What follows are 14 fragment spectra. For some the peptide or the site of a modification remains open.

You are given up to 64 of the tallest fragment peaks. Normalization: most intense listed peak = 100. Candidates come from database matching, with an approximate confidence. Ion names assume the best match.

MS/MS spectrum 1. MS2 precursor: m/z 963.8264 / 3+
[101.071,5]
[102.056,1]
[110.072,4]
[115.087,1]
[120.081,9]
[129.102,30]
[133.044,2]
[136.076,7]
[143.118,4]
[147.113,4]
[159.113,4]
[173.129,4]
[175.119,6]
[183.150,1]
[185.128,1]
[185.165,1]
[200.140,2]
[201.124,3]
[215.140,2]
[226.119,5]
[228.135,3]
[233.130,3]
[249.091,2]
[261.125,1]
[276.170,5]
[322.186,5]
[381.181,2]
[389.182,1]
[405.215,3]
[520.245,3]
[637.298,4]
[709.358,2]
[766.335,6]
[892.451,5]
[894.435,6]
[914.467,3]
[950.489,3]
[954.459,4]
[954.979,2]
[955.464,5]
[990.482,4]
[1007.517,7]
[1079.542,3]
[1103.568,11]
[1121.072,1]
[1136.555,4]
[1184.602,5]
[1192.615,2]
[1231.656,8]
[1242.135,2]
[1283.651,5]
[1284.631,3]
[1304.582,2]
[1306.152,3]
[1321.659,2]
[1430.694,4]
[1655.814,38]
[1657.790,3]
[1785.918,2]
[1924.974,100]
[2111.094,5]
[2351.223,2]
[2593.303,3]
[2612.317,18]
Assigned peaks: 175.12: y(1) | 322.19: y(2) | 226.12: y(3)^2 | 637.30: y(5) | 766.34: y(6) | 894.44: y(7) | 1007.52: y(8) | 1136.56: y(9) | 1283.65: y(10) | 1430.69: y(11) | 1655.81: y(13) | 892.45: y(14)^2 | 2111.09: y(17) | 1306.15: y(21)^2 | 276.17: b(2) | 405.22: b(3) | 520.25: b(4) | 990.48: b(8) | 1103.57: b(9) | 1231.66: b(10) | 2593.30: y(21)-H2O | 101.07: immonium Q | 102.06: immonium E | 120.08: immonium F
Suggested sequence: FKEDQQTLLKPQFFEIKEGEEFR with an M+3 precursor
Probability correct: 0.98
Other possibilities: none in contention
Calculated mass: 2885.4600 Da
Matched intensity: 38%
Residues the ladder does not order: F1-K2, T7-L8, P11-Q12, G19-E20

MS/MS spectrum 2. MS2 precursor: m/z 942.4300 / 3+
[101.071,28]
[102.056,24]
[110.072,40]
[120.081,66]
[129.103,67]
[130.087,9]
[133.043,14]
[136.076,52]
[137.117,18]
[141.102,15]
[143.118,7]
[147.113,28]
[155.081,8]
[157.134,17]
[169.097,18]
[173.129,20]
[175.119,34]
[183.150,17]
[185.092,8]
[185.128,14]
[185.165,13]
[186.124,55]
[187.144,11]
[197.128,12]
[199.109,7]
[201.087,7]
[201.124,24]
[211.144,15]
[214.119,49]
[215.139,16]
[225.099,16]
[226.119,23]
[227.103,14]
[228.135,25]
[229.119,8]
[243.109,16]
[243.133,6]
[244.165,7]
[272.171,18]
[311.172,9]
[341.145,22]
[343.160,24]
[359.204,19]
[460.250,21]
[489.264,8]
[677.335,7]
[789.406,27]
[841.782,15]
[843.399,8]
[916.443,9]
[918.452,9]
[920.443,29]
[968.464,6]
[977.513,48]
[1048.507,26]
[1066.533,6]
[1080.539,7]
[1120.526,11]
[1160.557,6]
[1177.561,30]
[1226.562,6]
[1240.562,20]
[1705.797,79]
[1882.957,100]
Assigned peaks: 175.12: y(1) | 272.17: y(2) | 359.20: y(3) | 460.25: y(4) | 789.41: y(7) | 214.12: b(2) | 343.16: b(3) | 918.45: y(8)-H2O | 186.12: a(2) | 101.07: immonium Q | 102.06: immonium E | 133.04: immonium C(cam)
Suggested sequence: NVELENQDAC[+57.0215]ENTLEQM[+15.9949]ETVTSPR with an M+2 precursor
Probability correct: 0.65
Other possibilities: NVELENQDAC[+57.0215]EN[+0.9840]TLEQM[+15.9949]ETVTSPR with an M+1 precursor [0.05]
The 1 Da shift has two readings: isotope or deamidation.

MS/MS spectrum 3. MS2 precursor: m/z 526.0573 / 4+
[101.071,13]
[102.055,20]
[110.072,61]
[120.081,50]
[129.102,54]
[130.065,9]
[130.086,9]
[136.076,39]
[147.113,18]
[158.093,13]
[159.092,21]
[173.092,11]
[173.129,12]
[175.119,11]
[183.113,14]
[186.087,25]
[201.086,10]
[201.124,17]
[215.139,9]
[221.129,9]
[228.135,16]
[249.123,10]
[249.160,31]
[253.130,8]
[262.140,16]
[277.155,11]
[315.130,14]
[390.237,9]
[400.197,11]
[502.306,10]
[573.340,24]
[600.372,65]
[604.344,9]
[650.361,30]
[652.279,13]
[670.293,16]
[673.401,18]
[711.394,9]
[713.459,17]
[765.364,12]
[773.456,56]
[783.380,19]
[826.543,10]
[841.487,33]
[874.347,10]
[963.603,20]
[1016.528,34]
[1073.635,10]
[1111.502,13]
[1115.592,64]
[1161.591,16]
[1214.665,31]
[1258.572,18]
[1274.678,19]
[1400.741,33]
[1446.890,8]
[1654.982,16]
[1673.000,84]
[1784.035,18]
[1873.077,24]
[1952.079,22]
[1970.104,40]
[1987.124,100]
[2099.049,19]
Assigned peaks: 147.11: y(1) | 262.14: y(2) | 390.24: y(3) | 600.37: y(5) | 713.46: y(6) | 826.54: y(7) | 963.60: y(8) | 1446.89: y(12) | 1673.00: y(14) | 1873.08: y(16) | 1987.12: y(17) | 228.14: b(2) | 1274.68: b(11) | 129.10: y(1)-H2O | 130.09: y(1)-NH3 | 1654.98: y(14)-H2O | 1784.04: y(15)-H2O | 1970.10: y(17)-NH3 | 315.13: int. NAE | 102.06: immonium E | 110.07: immonium H
Suggested sequence: INAEPEKELIHLLPIKDK with an M+1 precursor
Probability correct: 0.99
Other possibilities: none in contention
Calculated mass: 2099.1990 Da
Matched intensity: 43%
Residues the ladder does not order: A3-E4, P5-E6, K7-I10, P14-I15

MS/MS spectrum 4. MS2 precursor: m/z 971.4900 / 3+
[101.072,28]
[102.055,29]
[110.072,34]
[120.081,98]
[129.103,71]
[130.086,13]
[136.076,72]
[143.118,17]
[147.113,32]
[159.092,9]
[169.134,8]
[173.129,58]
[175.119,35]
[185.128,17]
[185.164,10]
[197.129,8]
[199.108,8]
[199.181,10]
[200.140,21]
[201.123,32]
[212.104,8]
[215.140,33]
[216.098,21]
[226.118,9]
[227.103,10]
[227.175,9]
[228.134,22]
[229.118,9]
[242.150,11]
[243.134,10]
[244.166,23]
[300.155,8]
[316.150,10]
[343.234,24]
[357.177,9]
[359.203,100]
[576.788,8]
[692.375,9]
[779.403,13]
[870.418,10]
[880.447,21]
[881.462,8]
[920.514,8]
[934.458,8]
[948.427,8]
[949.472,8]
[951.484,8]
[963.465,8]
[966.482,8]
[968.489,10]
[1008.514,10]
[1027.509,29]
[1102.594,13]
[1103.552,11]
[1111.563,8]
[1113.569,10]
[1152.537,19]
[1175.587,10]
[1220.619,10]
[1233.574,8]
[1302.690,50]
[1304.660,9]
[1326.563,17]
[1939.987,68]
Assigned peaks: 175.12: y(1) | 359.20: y(3) | 692.38: y(6) | 779.40: y(7) | 880.45: y(8) | 1027.51: y(9) | 576.79: b(11)^2 | 228.13: y(4)-NH3^2 | 357.18: int. INE | 102.06: immonium E | 120.08: immonium F | 136.08: immonium Y
Suggested sequence: SDPATRPAINELLNDEFFTSGYIPSR with an M+2 precursor
Probability correct: 0.75
Other possibilities: SDPATRPAINELLN[+0.9840]DEFFTSGYIPSR with an M+1 precursor [0.15]
The 1 Da shift has two readings: isotope or deamidation.

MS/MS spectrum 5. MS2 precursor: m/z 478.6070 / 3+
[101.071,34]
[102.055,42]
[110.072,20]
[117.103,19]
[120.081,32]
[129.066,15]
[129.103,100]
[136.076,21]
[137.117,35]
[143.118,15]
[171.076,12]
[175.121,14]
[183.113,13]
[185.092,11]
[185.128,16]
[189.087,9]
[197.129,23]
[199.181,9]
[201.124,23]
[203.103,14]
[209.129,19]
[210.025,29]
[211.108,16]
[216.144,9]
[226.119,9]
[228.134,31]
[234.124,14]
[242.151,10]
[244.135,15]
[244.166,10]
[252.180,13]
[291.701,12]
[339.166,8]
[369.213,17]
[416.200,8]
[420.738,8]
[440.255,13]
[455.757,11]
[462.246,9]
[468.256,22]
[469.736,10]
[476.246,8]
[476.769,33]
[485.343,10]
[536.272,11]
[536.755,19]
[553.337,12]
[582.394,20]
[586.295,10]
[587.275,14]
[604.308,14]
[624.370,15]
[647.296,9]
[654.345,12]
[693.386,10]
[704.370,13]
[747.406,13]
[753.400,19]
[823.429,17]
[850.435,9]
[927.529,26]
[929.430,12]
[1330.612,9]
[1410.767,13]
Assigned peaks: 252.18: y(2) | 485.34: y(4) | 582.39: y(5) | 291.70: y(5)^2 | 137.12: y(1)-H2O | 189.09: a(2)
Suggested sequence: TDDAK[+8.0142]VDVPPK[+8.0142]PK[+8.0142]
Probability correct: 0.40
Other possibilities: none in contention

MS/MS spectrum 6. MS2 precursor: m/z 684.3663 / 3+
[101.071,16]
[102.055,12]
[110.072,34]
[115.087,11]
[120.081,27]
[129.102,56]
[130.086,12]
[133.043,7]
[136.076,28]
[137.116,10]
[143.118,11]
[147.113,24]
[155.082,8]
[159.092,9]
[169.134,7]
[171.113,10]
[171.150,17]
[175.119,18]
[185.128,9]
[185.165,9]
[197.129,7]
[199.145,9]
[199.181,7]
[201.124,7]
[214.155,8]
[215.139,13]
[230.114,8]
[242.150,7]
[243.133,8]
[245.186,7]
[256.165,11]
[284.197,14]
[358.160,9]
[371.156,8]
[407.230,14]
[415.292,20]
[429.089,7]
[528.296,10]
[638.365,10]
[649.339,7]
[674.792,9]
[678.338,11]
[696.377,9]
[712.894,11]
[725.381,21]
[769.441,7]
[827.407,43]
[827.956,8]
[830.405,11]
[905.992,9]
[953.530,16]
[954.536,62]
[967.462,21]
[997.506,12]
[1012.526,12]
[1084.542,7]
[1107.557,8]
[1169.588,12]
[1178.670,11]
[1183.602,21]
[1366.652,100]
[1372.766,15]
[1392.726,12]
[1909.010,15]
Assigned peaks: 175.12: y(1) | 725.38: y(6) | 1183.60: y(10) | 712.89: y(12)^2 | 769.44: y(13)^2 | 905.99: y(16)^2 | 115.09: a(2) | 102.06: immonium E | 110.07: immonium H | 120.08: immonium F
Suggested sequence: AAPGTDLKIPVFDAGHERR with an M+1 precursor
Probability correct: 0.90
Other possibilities: none in contention
Calculated mass: 2049.0756 Da
Matched intensity: 17%
Residues the ladder does not order: A1-P3, G4-D6, K8-I9, P10-D13, A14-R18

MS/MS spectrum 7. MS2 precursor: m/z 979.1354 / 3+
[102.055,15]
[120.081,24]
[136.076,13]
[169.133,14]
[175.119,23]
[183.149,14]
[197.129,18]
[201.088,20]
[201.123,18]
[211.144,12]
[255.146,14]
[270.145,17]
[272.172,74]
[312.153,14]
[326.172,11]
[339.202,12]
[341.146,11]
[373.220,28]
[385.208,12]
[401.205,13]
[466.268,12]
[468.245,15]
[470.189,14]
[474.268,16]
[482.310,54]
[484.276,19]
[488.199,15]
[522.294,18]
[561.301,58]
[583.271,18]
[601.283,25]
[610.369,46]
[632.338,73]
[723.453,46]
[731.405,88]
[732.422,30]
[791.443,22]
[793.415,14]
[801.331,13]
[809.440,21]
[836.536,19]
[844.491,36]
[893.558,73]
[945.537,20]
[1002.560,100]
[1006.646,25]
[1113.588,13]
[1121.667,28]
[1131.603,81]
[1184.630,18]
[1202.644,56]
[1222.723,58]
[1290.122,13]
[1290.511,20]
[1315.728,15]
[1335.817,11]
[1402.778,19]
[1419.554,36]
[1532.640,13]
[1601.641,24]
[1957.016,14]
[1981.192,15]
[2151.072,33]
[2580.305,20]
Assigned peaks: 175.12: y(1) | 272.17: y(2) | 373.22: y(3) | 474.27: y(4) | 561.30: y(5) | 632.34: y(6) | 731.41: y(7) | 844.49: y(8) | 945.54: y(9) | 1002.56: y(10) | 1131.60: y(11) | 1202.64: y(12) | 1315.73: y(13) | 201.09: b(2) | 488.20: b(5) | 601.28: b(6) | 1290.51: b(12) | 1419.55: b(13) | 1532.64: b(14) | 255.15: y(2)-NH3 | 1113.59: y(11)-H2O | 1184.63: y(12)-H2O | 341.15: b(4)-H2O | 470.19: b(5)-H2O | 583.27: b(6)-H2O | 102.06: a(1) | 201.12: int. IS | 401.21: int. ASEL
Suggested sequence: EAASELMEDANEEISLAEGTIVASTTPR with an M+1 precursor
Probability correct: 0.99
Other possibilities: none in contention
Calculated mass: 2933.3812 Da
Matched intensity: 53%
Residues the ladder does not order: E1-A2, A3-E5, M7-E12

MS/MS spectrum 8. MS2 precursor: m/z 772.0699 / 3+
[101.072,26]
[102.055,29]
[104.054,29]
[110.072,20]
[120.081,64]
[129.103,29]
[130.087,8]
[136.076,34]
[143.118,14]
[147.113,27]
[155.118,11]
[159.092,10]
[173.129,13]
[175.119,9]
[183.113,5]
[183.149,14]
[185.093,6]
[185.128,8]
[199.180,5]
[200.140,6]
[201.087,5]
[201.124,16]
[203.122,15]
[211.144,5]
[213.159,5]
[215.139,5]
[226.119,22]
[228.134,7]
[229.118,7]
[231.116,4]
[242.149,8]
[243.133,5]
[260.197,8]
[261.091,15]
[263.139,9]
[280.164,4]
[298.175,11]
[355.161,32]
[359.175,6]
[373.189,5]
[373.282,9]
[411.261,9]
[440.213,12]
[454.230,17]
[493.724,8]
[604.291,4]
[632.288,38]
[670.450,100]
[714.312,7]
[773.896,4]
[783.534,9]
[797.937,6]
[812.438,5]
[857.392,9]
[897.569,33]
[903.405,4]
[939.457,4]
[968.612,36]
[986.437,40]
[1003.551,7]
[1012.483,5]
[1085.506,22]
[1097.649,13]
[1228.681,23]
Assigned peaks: 147.11: y(1) | 260.20: y(2) | 373.28: y(3) | 670.45: y(6) | 783.53: y(7) | 897.57: y(8) | 968.61: y(9) | 1097.65: y(10) | 1228.68: y(11) | 231.12: b(2) | 359.18: b(3) | 632.29: b(5) | 857.39: b(7) | 986.44: b(8) | 1085.51: b(9) | 129.10: y(1)-H2O | 130.09: y(1)-NH3 | 203.12: a(2) | 604.29: a(5) | 173.13: int. SI-CO | 183.11: int. SI-H2O | 183.15: int. LP-CO | 185.09: int. PS | 200.14: int. NL-CO | 201.09: int. EA | 201.12: int. SI | 211.14: int. LP | 226.12: int. PQ | 228.13: int. NL | 229.12: int. EV | 261.09: int. ME | 280.16: int. LPS-H2O | 298.18: int. LPS | 355.16: int. PQE | 411.26: int. LPSI | 454.23: int. PQEV | 714.31: int. PQEVME | 101.07: immonium Q | 102.06: immonium E | 104.05: immonium M
Suggested sequence: VMQC[+57.0215]LPQEVMEANLPSILLK with an M+1 precursor
Probability correct: 0.99
Other possibilities: none in contention
Calculated mass: 2312.1942 Da
Matched intensity: 73%
Residues the ladder does not order: V1-M2, C4-L5, P6-Q7, P15-I17

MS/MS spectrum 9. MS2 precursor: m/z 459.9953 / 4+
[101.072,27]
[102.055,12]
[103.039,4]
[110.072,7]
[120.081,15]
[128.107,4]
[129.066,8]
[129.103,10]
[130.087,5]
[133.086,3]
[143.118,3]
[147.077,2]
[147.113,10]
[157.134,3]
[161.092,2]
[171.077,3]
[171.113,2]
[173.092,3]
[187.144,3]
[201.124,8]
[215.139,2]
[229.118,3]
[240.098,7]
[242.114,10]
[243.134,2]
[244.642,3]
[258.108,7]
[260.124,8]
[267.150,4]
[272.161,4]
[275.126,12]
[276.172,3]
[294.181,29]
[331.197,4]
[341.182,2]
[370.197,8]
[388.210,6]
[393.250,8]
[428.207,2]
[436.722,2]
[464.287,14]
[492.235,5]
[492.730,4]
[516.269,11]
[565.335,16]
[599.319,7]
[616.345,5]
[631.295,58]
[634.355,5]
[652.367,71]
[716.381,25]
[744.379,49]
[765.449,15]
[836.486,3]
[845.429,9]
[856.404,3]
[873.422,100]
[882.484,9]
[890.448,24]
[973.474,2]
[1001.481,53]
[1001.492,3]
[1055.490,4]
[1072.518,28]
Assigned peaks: no assignments
Suggested sequence: unknown

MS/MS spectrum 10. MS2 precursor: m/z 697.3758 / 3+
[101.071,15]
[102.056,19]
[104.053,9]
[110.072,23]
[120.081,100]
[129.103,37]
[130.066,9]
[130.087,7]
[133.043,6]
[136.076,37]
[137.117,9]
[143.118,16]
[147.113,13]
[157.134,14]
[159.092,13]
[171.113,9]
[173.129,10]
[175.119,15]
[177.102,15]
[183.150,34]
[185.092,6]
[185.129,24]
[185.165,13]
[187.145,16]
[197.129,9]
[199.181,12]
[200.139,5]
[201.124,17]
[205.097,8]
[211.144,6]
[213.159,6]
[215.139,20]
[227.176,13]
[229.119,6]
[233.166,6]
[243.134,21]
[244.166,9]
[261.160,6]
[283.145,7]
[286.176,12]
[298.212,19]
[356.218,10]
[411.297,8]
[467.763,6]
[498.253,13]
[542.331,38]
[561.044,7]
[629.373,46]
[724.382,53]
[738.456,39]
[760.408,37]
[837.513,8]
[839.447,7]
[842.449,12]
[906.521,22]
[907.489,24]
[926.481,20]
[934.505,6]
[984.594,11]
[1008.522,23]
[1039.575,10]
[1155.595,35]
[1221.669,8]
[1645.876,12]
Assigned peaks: 175.12: y(1) | 629.37: y(6) | 760.41: y(7) | 907.49: y(8) | 1008.52: y(9) | 1155.60: y(10) | 213.16: b(2) | 724.38: b(6) | 934.51: b(8) | 467.76: b(8)^2 | 185.17: a(2) | 906.52: a(8) | 104.05: immonium M | 110.07: immonium H | 120.08: immonium F
Suggested sequence: VLHNIM[+15.9949]PIFTFMGANVLR with an M+1 precursor
Probability correct: 0.90
Other possibilities: none in contention
Calculated mass: 2088.1013 Da
Matched intensity: 38%
Residues the ladder does not order: V1-L2, H3-M6, P7-I8, G13-L17

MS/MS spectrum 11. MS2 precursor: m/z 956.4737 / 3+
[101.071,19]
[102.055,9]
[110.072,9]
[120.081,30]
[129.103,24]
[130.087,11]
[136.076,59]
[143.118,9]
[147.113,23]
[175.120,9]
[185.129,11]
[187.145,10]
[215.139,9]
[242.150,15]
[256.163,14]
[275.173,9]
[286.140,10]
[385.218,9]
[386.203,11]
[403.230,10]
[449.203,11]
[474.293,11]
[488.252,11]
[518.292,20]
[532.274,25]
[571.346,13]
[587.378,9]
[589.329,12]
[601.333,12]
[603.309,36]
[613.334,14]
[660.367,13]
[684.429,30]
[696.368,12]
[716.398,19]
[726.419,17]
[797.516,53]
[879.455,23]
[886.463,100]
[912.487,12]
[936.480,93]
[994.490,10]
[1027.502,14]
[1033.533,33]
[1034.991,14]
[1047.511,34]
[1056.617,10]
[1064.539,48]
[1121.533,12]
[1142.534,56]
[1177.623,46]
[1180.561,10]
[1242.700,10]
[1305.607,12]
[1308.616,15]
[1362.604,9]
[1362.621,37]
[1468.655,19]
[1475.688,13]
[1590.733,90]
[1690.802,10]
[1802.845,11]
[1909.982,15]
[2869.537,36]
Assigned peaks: 147.11: y(1) | 275.17: y(2) | 403.23: y(3) | 532.27: y(4) | 603.31: y(5) | 716.40: y(6) | 879.46: y(7) | 936.48: y(8) | 1064.54: y(9) | 1177.62: y(10) | 696.37: y(12)^2 | 613.33: b(5) | 726.42: b(6) | 912.49: b(8) | 1027.50: b(9) | 1142.53: b(10) | 1305.61: b(11) | 1362.62: b(12) | 1475.69: b(13) | 1590.73: b(14) | 994.49: b(18)^2 | 129.10: y(1)-H2O | 130.09: y(1)-NH3 | 385.22: y(3)-H2O | 386.20: y(3)-NH3 | 1047.51: y(9)-NH3 | 185.13: int. LA | 242.15: int. IQ | 286.14: int. DLG | 449.20: int. DYGL | 101.07: immonium Q | 102.06: immonium E | 136.08: immonium Y
Suggested sequence: RLVEDLGEDDYGLDVIQGYLAEQQK with an M+1 precursor
Probability correct: 0.99
Other possibilities: none in contention
Calculated mass: 2865.4032 Da
Matched intensity: 59%
Residues the ladder does not order: R1-D5, G7-E8

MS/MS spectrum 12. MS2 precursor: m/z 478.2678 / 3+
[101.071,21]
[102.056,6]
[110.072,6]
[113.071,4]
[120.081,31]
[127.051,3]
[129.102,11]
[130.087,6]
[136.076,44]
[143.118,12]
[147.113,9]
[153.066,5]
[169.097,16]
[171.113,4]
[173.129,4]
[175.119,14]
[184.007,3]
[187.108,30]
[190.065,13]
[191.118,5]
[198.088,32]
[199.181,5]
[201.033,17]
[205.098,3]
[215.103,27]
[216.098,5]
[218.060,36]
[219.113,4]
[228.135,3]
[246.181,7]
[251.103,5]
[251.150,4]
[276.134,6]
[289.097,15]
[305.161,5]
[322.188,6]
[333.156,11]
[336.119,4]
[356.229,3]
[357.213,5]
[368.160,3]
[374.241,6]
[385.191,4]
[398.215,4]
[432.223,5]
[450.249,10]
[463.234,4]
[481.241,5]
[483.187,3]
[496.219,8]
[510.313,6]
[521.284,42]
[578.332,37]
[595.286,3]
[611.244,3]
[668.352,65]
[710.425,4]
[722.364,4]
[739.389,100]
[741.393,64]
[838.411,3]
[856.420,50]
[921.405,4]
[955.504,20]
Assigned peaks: no assignments
Suggested sequence: unknown

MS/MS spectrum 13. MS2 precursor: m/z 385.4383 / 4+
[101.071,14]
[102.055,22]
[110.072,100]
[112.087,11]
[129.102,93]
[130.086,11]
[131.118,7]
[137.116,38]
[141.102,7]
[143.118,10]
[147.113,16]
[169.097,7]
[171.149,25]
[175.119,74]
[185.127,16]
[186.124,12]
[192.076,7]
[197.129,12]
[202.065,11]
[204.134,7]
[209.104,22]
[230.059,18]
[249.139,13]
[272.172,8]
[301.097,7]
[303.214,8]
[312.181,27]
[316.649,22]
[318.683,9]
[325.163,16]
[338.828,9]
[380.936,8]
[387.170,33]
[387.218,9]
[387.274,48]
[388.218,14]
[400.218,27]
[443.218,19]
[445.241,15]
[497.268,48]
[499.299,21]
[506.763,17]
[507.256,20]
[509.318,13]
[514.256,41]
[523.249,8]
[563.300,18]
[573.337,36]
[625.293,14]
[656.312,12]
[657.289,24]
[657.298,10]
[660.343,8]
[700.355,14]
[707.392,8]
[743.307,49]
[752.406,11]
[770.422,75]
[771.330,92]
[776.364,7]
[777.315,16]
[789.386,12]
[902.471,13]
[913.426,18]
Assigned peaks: 185.13: y(1) | 400.22: y(3) | 497.27: y(4) | 249.14: y(4)^2 | 777.32: b(6) | 913.43: b(7) | 380.94: prec-H2O^4 | 101.07: immonium Q | 102.06: immonium E | 110.07: immonium H
Suggested sequence: HNER[+10.0083]DDK[+8.0142]EPSQR[+10.0083]
Probability correct: 0.50
Other possibilities: none in contention

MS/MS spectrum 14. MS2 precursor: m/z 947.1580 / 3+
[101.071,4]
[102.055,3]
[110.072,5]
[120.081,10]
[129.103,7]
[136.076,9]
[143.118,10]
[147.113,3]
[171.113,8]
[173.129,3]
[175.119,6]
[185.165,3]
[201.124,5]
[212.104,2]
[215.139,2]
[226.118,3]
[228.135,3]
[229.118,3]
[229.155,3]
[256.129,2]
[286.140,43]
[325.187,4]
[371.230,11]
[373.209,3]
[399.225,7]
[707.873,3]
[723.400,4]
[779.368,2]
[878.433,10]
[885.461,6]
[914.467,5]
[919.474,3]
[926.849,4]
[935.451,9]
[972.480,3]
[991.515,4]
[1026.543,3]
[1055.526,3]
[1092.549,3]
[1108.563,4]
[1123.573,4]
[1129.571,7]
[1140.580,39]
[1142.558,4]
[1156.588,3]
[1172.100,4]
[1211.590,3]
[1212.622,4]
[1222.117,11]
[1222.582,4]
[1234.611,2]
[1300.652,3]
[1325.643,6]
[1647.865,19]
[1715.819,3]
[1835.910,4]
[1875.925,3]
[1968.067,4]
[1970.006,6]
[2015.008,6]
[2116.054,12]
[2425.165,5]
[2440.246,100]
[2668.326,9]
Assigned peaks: 175.12: y(1) | 885.46: y(7) | 972.48: y(8) | 1140.58: y(10) | 1325.64: y(12) | 1715.82: y(15) | 2015.01: y(17) | 2116.05: y(18) | 1172.10: y(20)^2 | 2440.25: y(21) | 2668.33: y(23) | 171.11: b(2) | 286.14: b(3) | 399.23: b(4) | 723.40: b(7) | 1123.57: y(10)-NH3 | 143.12: a(2) | 371.23: a(4) | 173.13: int. VT-CO | 201.12: int. VT | 226.12: int. PQ | 228.14: int. QV | 229.12: int. LD | 256.13: int. PAS | 325.19: int. PQV | 101.07: immonium Q | 102.06: immonium E | 110.07: immonium H | 136.08: immonium Y
Suggested sequence: GLDLPQVTWIVQYNAPASPAEYIHR with an M+1 precursor
Probability correct: 0.99
Other possibilities: none in contention
Calculated mass: 2837.4501 Da
Matched intensity: 66%
Residues the ladder does not order: G1-L2, Q6-V7, W9-I10, V11-Y13, N14-A15, P16-A17, P19-H24

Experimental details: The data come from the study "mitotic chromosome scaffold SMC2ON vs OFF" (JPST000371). Origin (species): Gallus gallus. The study compares the protein composition of mitotic chromosome scaffolds from chicken cells with the condensin subunit SMC2 switched on or off. It uses SILAC labelling so that both conditions are mixed and quantified within the same runs. Enzymatic digestion was performed using trypsin. The experiment used LTQ Orbitrap Velos as its mass spectrometer.